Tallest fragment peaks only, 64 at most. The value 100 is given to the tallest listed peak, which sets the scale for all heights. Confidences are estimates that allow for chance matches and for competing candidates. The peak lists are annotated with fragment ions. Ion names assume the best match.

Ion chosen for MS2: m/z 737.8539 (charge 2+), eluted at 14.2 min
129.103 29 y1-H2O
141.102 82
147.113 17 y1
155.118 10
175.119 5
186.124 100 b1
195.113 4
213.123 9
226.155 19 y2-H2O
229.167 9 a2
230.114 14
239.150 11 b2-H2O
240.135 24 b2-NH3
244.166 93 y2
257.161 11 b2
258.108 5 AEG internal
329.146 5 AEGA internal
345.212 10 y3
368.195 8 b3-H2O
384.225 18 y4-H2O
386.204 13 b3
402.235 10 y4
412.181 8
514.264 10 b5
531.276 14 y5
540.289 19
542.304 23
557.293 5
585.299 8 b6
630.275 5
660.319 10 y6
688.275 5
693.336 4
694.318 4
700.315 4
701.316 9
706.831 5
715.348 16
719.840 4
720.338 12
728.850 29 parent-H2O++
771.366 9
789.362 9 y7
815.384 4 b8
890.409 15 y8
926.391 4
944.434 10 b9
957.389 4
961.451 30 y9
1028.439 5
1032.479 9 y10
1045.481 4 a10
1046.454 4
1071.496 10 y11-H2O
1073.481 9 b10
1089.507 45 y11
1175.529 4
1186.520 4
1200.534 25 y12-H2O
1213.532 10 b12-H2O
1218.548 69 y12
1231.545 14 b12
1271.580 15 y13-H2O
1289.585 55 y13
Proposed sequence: [Carbamidomethyl]-KAEGAATEEEGTPK (prob. 85%); alternatively something else (prob. 15%)
Molecular formula: C60H99N17O26; Calculated mass: 1473.6947 Da; Intensity explained: 74%; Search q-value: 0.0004; Source protein: Brain acid soluble protein 1 (BASP1, P80723); Protein positions: 25-38; Organism: Homo sapiens

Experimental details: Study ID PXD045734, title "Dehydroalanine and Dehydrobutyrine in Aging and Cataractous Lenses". Sample: Homo sapiens. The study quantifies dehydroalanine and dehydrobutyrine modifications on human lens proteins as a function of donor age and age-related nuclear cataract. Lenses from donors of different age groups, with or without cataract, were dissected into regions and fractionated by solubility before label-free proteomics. Recorded for this sample: material: lens fiber cells; extract: urea-insoluble fraction. Proteolysis was carried out with trypsin. Instrument and fragmentation method: Q Exactive, HCD.